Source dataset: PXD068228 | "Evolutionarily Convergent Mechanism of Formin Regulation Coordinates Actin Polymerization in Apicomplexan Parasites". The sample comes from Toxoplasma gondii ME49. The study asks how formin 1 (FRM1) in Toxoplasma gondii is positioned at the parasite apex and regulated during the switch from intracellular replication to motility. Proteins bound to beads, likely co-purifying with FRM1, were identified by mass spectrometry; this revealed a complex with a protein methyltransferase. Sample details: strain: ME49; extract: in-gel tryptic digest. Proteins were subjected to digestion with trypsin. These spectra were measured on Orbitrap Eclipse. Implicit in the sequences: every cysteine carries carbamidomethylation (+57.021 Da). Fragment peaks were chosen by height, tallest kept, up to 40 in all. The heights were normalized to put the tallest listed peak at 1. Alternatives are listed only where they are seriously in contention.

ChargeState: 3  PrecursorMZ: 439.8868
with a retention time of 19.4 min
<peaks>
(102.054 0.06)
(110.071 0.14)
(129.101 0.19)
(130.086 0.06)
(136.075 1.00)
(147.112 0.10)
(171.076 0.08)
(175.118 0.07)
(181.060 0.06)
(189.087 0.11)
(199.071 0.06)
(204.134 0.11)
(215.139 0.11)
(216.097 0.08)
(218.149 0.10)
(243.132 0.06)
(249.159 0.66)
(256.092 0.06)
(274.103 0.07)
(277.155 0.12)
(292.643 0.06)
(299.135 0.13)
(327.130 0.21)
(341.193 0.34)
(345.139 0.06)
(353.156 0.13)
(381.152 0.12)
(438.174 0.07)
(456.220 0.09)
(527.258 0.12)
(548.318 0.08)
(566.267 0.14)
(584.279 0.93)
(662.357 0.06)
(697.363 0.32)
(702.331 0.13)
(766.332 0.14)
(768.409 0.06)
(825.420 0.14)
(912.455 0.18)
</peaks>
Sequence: YIESGALGADHGK (prob. 0.99)
Elemental formula: C57H88N16O20; Error: +1.9 ppm; Bonds covered: 10 of 12; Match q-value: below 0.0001; Protein: H(+)-exporting diphosphatase (TGME49_248670, A0A125YR49); Position in protein: 743-755; Species: Toxoplasma gondii; Stretches of unproven order: Y1-I2, G5-A6
Identified fragments:
147.11 y1
204.13 y2
341.19 y3
456.22 y4
527.26 y5
584.28 y6
292.64 y6++
697.36 y7
825.42 y9
912.46 y10
277.16 b2
129.10 y1-H2O
130.09 y1-NH3
566.27 y6-H2O
249.16 a2
215.14 internal IE-CO
216.10 internal SGA
243.13 internal IE
256.09 internal ESG-H2O
274.10 internal ESG
345.14 internal ESGA
381.15 internal GADH
102.05 imm E
110.07 imm H
136.08 imm Y